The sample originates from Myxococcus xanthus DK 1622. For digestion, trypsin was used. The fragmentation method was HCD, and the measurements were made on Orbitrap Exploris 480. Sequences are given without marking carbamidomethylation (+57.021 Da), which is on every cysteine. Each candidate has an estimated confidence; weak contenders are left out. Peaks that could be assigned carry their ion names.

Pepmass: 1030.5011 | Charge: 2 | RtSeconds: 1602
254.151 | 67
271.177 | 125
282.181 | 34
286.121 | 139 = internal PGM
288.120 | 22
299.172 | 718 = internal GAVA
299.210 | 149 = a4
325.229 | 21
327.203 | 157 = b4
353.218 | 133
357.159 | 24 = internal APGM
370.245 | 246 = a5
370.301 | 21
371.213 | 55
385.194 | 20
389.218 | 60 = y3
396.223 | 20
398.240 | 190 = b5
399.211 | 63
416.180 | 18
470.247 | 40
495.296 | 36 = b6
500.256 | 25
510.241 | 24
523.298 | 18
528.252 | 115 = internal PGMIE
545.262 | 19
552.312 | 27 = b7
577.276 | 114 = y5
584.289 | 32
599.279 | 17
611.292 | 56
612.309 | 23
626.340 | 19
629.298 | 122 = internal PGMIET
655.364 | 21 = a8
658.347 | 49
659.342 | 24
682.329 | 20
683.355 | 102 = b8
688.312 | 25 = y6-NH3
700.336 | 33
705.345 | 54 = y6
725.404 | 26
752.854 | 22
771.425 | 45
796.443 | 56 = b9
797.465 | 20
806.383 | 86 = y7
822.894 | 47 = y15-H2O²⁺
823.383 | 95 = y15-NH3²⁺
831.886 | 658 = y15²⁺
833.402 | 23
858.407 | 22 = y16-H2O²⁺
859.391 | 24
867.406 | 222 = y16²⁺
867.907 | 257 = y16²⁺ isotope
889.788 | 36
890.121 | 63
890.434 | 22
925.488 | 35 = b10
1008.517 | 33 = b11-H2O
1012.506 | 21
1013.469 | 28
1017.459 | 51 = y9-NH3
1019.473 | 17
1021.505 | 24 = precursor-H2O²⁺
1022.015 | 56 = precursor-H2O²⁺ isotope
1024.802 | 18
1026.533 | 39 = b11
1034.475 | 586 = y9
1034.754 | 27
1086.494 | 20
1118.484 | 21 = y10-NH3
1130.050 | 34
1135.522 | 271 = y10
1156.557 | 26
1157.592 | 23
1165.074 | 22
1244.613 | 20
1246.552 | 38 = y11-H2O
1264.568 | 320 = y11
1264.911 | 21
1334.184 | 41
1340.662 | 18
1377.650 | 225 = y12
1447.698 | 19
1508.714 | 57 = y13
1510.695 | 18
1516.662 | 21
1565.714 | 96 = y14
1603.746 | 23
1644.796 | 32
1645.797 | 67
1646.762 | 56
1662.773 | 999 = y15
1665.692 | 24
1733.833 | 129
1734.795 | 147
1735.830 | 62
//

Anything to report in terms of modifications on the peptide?
Negative.

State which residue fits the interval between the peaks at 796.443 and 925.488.
Delta = 129.045; match: glutamate (E) (residue mass 129.043).

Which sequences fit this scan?
VGAVAPGMIETPMTQGMNQK
How sure: 0.99

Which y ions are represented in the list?
y3, y5, y6, y7, y9, y10, y11, y12, y13, y14, y15 and y16.

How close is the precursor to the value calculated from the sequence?
From the calculated m/z, 1030.5023, an error of -1.2 ppm follows.

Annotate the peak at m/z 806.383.
The ion y7 accounts for m/z 806.383: the last 7 residues (TQGMNQK), charge 1+.